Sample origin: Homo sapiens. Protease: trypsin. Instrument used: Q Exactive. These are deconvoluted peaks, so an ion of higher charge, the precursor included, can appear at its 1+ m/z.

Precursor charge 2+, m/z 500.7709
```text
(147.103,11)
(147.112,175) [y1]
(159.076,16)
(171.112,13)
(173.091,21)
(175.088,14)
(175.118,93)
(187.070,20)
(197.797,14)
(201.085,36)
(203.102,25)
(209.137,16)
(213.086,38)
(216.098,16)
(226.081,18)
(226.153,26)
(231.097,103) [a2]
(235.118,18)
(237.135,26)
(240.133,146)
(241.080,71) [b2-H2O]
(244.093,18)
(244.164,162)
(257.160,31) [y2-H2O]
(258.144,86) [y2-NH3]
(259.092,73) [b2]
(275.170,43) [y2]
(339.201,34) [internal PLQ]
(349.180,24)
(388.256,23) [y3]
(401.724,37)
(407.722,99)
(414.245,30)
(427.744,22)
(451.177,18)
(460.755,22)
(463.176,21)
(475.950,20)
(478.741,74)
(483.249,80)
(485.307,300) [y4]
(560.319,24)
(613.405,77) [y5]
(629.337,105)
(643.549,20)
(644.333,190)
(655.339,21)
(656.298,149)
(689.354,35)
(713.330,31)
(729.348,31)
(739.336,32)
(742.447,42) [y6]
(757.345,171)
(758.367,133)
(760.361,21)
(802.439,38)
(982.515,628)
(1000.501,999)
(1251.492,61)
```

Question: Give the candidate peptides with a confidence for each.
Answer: EEEKPLQK - 0.99

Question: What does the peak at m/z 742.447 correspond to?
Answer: m/z 742.447 is due to y6, that is, the last 6 residues (EKPLQK), charge 1+.

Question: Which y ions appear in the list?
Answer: y1, y2, y3, y4, y5 and y6.